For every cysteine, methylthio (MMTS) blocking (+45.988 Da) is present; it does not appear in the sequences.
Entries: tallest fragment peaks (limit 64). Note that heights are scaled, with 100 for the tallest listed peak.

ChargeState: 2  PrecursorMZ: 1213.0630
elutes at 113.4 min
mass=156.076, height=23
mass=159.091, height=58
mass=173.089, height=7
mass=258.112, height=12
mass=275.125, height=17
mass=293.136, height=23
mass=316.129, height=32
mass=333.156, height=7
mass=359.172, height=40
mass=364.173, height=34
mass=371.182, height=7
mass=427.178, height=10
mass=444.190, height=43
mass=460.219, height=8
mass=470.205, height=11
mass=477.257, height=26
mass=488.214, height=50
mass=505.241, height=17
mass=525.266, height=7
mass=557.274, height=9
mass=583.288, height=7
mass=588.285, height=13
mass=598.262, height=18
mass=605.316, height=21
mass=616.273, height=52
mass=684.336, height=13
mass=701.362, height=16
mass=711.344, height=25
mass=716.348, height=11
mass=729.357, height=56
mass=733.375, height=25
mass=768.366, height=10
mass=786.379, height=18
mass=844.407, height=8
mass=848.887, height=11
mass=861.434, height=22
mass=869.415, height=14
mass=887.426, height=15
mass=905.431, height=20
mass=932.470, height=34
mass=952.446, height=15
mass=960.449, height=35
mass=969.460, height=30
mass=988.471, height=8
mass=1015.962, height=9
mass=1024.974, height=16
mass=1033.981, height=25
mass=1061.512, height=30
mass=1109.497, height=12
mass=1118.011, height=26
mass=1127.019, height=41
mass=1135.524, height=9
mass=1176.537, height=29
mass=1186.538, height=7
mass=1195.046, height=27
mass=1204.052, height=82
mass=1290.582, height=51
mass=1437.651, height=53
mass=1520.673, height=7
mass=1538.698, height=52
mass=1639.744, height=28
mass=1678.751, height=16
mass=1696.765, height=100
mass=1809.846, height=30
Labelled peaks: 156.08 -> y1+ | 159.09 -> immonium W | 275.13 -> y2-H2O+ | 293.14 -> y2+ | 316.13 -> internal WE | 359.17 -> b3+ | 364.17 -> y3+ | 444.19 -> internal WEQ | 460.22 -> a4+ | 470.21 -> b4-H2O+ | 477.26 -> y4+ | 488.21 -> b4+ | 557.27 -> internal WEQL | 588.29 -> y5-NH3+ | 598.26 -> b5-H2O+ | 605.32 -> y5+ | 616.27 -> b5+ | 701.36 -> a6+ | 711.34 -> b6-H2O+ | 716.35 -> y6-NH3+ | 729.36 -> b6+ | 733.38 -> y6+ | 768.37 -> b7-H2O+ | 786.38 -> b7+ | 844.41 -> y7-NH3+ | 848.89 -> y15++ | 861.43 -> y7+ | 869.42 -> b8-H2O+ | 887.43 -> b8+ | 905.43 -> y16++ | 932.47 -> y8+ | 960.45 -> y17-H2O++ | 969.46 -> y17++ | 988.47 -> b9+ | 1024.97 -> y18-H2O++ | 1033.98 -> y18++ | 1061.51 -> y9+ | 1118.01 -> y19-H2O++ | 1127.02 -> y19++ | 1176.54 -> y10+ | 1204.05 -> precursor-H2O++ | 1290.58 -> y11+ | 1437.65 -> y12+ | 1538.70 -> y13+ | 1639.74 -> y14+ | 1678.75 -> y15-H2O+ | 1696.77 -> y15+ | 1809.85 -> y16+
Shortlist:
* TAWEQLGTTFNDEAQQQLAHH (0.99)
Elemental formula: C105H153N31O36
Precursor error: +0.8 ppm
Cleavages seen: 19 of 20
Species: Heligmosomoides polygyrus
Peptide ends: one end was not made by the enzyme

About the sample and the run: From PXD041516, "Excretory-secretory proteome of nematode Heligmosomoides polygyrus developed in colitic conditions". Material from Heligmosomoides polygyrus bakeri was analysed. L4 larvae collected 6 days post infection, cultured in vitro by sex; excretory-secretory proteins trypsin digested; LC-MS/MS on LTQ Orbitrap Elite (HCD); Mascot search against NCBInr Nematoda. Conditions of this sample: material: excretory-secretory products; time: L4 stage (6 days post infection). enzyme=trypsin. Mass spectrometer: LTQ Orbitrap Elite.